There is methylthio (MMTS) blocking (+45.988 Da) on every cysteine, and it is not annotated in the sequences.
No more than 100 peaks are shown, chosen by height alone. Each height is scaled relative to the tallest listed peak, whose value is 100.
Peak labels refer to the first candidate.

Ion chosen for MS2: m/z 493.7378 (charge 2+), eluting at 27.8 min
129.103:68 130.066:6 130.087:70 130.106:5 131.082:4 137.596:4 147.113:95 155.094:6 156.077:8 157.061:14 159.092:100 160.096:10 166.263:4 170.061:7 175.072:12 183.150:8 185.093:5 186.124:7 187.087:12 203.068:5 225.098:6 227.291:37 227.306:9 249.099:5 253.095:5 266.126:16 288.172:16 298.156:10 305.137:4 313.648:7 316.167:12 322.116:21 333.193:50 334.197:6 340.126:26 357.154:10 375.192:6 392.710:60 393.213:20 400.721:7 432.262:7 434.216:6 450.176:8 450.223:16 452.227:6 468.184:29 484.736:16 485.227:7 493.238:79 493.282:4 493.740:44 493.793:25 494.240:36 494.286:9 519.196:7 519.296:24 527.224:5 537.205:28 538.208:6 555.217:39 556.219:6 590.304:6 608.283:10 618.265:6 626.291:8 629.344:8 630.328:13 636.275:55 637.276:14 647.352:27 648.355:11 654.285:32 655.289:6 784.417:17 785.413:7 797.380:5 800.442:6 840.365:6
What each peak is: 159.092 = imm W, 147.113 = y_1, 130.087 = y_1-NH3, 129.103 = y_1-H2O, 392.710 = y_6++, 636.275 = b_6-H2O, 333.193 = y_2, 493.740 = prec++, 555.217 = b_5, 494.240 = prec++ M+1, 654.285 = b_6, 468.184 = b_4, 537.205 = b_5-H2O, 647.352 = y_5, 340.126 = b_3, 519.296 = y_4, 322.116 = b_3-H2O, 393.213 = y_6++ M+1, 784.417 = y_6, 266.126 = internal HQ, 450.223 = y_7++, 484.736 = prec-H2O++, 637.276 = b_6-H2O M+1, 630.328 = y_5-NH3, 175.072 = a_2, 316.167 = y_2-NH3, 648.355 = y_5 M+1, 160.096 = imm W M+1, 626.291 = a_6, 629.344 = y_5-H2O, 450.176 = b_4-H2O, 485.227 = prec-NH3++, 432.262 = y_3, 785.413 = y_6 M+1, 556.219 = b_5 M+1, 452.227 = internal HQSV, 840.365 = b_7, 334.197 = y_2 M+1, 655.289 = b_6 M+1, 225.098 = internal DH-CO, 538.208 = b_5-H2O M+1, 130.106 = y_1-H2O M+1, 203.068 = b_2, 253.095 = internal DH, 527.224 = a_5
Proposed peptides: {"SDHQSVWK": "99%"}
PTMs: none | Theoretical neutral mass: 985.4617 Da | Mass error: -0.7 ppm | Intensity explained: 75% | Bond coverage: 7 of 7 | Order not fixed by the main ion series: none

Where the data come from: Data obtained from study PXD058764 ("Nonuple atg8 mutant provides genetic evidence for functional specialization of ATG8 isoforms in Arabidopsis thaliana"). Sample organism: Arabidopsis thaliana. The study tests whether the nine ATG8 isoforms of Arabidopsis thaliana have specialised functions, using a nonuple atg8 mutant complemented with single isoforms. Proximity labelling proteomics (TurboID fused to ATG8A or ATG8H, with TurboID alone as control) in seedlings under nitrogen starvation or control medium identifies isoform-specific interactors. Experimental condition: strain: Col-0; material: seedlings, 7-day-old; extract: streptavidin pull-down of biotinylated proteins, on-bead trypsin digest. The sample was digested using trypsin. Fragmentation: HCD; instrument: Orbitrap Exploris 480.